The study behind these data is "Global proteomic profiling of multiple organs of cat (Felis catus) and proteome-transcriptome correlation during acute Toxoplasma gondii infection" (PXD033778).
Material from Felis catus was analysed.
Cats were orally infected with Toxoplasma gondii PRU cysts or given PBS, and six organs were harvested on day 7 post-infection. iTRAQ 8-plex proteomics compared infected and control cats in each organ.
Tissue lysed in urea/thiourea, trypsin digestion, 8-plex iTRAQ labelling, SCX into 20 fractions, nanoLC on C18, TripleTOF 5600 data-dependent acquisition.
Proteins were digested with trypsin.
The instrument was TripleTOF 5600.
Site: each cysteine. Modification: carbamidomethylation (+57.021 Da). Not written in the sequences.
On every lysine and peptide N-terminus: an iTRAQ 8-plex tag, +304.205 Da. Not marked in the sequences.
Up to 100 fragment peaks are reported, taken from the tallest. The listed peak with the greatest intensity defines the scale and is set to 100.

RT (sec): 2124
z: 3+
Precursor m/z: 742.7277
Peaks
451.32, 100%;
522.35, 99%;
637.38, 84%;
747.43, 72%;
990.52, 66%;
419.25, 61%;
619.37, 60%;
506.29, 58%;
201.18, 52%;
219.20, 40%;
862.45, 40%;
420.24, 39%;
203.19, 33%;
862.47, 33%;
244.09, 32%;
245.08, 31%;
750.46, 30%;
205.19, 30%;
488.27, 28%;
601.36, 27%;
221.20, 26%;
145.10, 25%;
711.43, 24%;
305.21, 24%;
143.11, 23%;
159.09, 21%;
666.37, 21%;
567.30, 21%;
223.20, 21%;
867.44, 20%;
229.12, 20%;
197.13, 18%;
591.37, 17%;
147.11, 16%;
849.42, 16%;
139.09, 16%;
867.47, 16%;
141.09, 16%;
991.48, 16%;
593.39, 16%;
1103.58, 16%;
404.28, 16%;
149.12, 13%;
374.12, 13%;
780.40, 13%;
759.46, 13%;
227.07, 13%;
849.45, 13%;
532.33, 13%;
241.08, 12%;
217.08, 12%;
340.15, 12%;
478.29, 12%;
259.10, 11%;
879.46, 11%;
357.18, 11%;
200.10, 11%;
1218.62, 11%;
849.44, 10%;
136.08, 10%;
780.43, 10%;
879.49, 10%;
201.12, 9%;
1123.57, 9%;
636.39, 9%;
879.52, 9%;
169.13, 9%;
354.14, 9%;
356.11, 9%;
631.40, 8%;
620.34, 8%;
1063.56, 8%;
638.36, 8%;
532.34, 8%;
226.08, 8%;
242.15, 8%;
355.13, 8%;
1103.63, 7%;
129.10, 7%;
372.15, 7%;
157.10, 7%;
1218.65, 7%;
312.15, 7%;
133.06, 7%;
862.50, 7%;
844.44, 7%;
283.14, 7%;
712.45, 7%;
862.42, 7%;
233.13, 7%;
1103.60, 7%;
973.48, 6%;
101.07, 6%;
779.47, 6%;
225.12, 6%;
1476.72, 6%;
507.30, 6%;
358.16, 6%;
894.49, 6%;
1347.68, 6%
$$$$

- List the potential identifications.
    NSLQDQLDEEIDAK [almost certain, 99%]

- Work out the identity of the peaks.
  101.07 (imm Q), 201.12 (SL internal), 229.12 (LD internal), 244.09 (QD internal), 245.08 (DE internal), 305.21 (tag ion), 356.11 (DEE-18 internal), 372.15 (QDQ internal), 374.12 (DEE internal), 419.25 (b(1)), 451.32 (y(1)), 478.29 (a(2)), 488.27 (b(2)-18), 506.29 (b(2)), 522.35 (y(2)), 591.37 (a(3)), 601.36 (b(3)-18), 619.37 (b(3)), 620.34 (y(3)-17), 637.38 (y(3)), 747.43 (b(4)), 750.46 (y(4)), 844.44 (b(5)-18), 862.45 (b(5)), 862.47 (y(5)-17), 879.49 (y(5)), 973.48 (b(6)-17), 990.52 (b(6)), 1103.60 (b(7)), 1123.57 (y(7)), 1218.62 (b(8)), 1218.65 (y(8)-18), 1347.68 (b(9)), 1476.72 (b(10))

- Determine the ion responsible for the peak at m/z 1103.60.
  Identity of m/z 1103.60: b(7) - the first 7 residues (NSLQDQL), charge 1+.

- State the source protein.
  Myosin heavy chain 11 (MYH11, A0ABI7XLU1), residues 1353 to 1366.

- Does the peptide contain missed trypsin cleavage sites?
  Zero.